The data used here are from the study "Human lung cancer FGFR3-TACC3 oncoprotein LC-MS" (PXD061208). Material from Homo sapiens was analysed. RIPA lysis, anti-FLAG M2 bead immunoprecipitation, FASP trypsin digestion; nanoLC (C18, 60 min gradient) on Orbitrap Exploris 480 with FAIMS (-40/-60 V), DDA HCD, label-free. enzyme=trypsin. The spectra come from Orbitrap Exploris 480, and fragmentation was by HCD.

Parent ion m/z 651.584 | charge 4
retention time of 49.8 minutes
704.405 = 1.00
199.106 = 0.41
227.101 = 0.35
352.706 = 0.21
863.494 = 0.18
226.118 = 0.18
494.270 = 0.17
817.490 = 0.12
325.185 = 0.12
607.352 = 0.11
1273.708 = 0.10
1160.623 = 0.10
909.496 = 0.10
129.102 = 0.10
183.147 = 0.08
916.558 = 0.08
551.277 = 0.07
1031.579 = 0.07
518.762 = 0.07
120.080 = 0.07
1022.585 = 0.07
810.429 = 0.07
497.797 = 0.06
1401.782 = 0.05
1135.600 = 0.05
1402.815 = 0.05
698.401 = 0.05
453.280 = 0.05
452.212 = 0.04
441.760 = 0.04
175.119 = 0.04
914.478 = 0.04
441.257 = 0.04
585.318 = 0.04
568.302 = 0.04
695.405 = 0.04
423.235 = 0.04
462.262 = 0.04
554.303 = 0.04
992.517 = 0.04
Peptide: unknown